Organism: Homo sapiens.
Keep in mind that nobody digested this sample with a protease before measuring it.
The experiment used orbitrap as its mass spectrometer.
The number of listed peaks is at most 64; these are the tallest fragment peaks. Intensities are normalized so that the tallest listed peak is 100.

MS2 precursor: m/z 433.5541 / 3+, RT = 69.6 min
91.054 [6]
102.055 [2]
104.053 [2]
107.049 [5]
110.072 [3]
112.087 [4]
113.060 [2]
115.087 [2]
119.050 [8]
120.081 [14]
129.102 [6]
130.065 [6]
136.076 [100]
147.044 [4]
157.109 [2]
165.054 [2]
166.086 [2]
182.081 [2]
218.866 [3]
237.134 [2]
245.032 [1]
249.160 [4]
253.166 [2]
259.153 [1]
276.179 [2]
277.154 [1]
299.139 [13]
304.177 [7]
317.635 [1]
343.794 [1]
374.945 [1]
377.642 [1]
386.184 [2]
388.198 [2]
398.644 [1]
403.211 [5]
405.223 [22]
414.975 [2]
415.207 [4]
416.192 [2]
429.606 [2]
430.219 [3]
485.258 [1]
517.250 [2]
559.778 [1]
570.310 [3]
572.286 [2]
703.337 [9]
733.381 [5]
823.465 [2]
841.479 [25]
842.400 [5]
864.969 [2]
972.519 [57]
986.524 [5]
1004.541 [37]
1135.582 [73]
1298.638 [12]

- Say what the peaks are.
  y(3) at 403.211, y(4) at 517.250, y(5) at 703.337, y(6)++ at 430.219, y(7) at 972.519, y(8) at 1135.582, y(3)-NH3 at 386.184, y(6)-NH3 at 842.400, y(8)-NH3++ at 559.778, a(2) at 299.139, precursor at 1298.638, int YI-CO at 249.160, int YI at 277.154, int IRWN at 570.310, imm. M at 104.053, imm. R-NH3 at 112.087, imm. Y at 136.076

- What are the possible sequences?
  YYIRWNPRM, 99%

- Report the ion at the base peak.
  The peak at m/z 136.076 is the ion imm. Y, which here means the immonium ion of tyrosine.

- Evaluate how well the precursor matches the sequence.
  By calculation the m/z is 433.5536, which means an error of +1.1 ppm.

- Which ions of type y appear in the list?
  y3, y4, y5, y6, y7 and y8.